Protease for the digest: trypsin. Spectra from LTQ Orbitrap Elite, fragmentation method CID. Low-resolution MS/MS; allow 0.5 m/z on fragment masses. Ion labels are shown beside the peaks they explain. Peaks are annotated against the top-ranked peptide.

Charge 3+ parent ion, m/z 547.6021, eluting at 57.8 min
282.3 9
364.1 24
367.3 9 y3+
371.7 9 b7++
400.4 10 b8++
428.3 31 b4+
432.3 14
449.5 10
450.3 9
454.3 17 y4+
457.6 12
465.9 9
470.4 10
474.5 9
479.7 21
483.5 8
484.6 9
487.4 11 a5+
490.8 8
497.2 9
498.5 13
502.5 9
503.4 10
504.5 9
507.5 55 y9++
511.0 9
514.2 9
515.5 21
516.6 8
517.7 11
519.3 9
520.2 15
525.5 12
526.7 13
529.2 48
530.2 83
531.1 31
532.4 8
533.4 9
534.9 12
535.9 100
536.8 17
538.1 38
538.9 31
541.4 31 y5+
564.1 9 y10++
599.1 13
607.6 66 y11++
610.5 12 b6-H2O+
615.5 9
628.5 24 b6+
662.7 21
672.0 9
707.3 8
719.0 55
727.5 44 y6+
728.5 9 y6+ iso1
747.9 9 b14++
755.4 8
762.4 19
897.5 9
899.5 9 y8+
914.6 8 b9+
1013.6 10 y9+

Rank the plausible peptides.
1) VSIQSLNGDWSSGYK | 99%

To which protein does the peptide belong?
Calcium-binding adhesion protein (SAMEA1402399_00753, A0AB74Q8X4), residues 579 to 593 (shared; other genes: 6).

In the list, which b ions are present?
b4, b6, b7, b8, b9 and b14.

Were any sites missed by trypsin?
No site was missed.